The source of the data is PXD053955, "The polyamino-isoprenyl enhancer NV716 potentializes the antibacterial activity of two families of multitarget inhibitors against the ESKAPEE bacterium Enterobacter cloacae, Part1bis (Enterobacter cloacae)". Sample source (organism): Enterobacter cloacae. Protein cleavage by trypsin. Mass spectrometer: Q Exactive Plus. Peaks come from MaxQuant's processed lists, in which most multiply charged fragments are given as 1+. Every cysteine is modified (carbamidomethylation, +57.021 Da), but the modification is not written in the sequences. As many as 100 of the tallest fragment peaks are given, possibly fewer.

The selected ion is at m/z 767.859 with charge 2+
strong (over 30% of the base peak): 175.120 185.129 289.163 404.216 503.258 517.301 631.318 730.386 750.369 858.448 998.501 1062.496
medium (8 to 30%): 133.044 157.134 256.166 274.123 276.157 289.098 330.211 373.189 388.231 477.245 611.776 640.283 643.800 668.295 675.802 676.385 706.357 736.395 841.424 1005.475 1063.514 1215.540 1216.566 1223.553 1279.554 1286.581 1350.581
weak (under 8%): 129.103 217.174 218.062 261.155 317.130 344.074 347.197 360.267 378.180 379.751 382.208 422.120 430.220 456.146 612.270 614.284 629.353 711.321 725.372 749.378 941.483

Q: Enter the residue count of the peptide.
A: The peptide is 14 residues long.

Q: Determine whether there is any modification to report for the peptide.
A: Yes, it bears oxidation on M7.

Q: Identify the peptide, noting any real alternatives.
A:
- IAAGCGM[+15.9949]QVQDVNR (99%)

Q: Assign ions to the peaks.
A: immonium C(cam) = 133.044 | a2 = 157.134 | y1 = 175.120 | b2 = 185.129 | GC internal = 218.062 | b3 = 256.166 | AGC internal = 289.098 | y2 = 289.163 | y3 = 388.231 | GCGM[+15.9949] internal = 422.120 | y4 = 503.258 | y10 2+ = 611.776 | y5-NH3 = 614.284 | y5 = 631.318 | y11 2+ = 640.283 | y12-CH4SO 2+ = 643.800 | y12 2+ = 675.802 | y13 2+ = 711.321 | y6 = 730.386 | y7-NH3 = 841.424 | y7 = 858.448 | y8-CH4SO = 941.483 | y9-CH4SO = 998.501 | y8 = 1005.475 | y9 = 1062.496 | y11 = 1279.554 | y12 = 1350.581

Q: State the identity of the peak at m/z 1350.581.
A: The signal at m/z 1350.581 is annotated y12: the last 12 residues (AGCGMQVQDVNR), charge 1+.

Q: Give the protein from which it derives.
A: Signal recognition particle protein (ffh, A0A1B3F462), residues 402 to 415.